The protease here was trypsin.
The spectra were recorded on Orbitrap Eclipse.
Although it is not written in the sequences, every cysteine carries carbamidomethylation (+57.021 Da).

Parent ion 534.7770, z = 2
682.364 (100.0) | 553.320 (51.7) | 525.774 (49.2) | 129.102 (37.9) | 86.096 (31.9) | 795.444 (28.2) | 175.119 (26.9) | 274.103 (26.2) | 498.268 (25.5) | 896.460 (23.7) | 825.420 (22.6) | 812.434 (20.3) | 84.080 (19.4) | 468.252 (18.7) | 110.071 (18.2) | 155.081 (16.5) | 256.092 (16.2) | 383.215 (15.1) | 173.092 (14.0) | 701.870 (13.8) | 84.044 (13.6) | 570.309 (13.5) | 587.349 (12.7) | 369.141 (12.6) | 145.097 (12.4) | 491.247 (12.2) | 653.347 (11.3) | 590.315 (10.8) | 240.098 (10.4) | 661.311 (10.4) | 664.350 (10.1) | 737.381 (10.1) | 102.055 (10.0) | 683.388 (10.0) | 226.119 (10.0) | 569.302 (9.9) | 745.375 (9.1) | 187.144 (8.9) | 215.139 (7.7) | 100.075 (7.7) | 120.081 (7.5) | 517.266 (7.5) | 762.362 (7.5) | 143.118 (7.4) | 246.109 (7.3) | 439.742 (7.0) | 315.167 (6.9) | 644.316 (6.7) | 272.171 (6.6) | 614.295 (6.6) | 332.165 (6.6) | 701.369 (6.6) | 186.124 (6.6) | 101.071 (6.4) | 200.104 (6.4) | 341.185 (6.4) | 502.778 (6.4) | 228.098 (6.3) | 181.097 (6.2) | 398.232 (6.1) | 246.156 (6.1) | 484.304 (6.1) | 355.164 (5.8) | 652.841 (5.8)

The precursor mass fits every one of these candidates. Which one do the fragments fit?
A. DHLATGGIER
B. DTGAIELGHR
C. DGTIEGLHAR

Option C: DGTIEGLHAR. Matching the b and y ions to the spectrum gives 1 for A, 4 for B and 7 for C.

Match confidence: 0.99
Fragment matches: 84.044 [imm. E-18]; 86.096 [imm. L/I]; 102.055 [imm. E]; 110.071 [imm. H]; 175.119 [y1]; 187.144 [int. TI-28]; 215.139 [int. TI]; 246.109 [a3]; 246.156 [y2]; 256.092 [b3-18]; 274.103 [b3]; 383.215 [y3]; 439.742 [y8-18^2]; 468.252 [y9-18^2]; 525.774 [precursor-18^2]; 553.320 [y5]; 664.350 [y6-18]; 682.364 [y6]; 795.444 [y7]